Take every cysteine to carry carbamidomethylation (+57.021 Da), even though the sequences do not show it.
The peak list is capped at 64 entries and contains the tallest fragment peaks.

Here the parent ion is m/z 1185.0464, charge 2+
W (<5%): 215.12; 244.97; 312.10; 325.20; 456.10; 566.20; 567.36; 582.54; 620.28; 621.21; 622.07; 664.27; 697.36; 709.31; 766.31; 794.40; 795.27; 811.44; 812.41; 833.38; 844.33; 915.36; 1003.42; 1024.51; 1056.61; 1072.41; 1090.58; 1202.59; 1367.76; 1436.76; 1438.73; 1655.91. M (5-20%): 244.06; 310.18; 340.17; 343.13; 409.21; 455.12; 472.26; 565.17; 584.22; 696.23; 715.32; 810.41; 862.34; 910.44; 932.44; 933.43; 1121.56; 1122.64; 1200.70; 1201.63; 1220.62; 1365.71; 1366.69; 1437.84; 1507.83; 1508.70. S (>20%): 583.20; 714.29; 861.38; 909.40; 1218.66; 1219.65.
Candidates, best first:
1) EEVDQ[-17.0265]MFAAFPPDVTGNLDYK - very weak
Observed mass: 2368.078 Da
What each peak is: 310.18 [y2], 340.17 [b3-H2O], 455.12 [b4-H2O], 456.10 [b4-H2O isotope], 584.22 [b5], 709.31 [y6], 715.32 [b6], 810.41 [y7], 844.33 [b7-H2O], 862.34 [b7], 909.40 [y8], 910.44 [y8 isotope], 915.36 [b8-H2O], 1024.51 [y9], 1121.56 [y10], 1122.64 [y10 isotope], 1200.70 [y11-H2O], 1201.63 [y11-NH3], 1202.59 [y11-NH3 isotope], 1218.66 [y11], 1219.65 [y11 isotope], 1365.71 [y12], 1366.69 [y12 isotope], 1436.76 [y13], 1507.83 [y14], 1508.70 [y14 isotope]

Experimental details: organism=Homo sapiens. Recorded for this sample: material: skeletal muscle biopsy; clinical group: healthy (no neuromuscular disorder); extract: whole tissue protein lysate, tryptic digest. Digestion protease: trypsin. Tandem mass spectra were obtained on Orbitrap Fusion Lumos by means of HCD fragmentation. Fragments were measured at unit resolution, so match them within 0.5 m/z.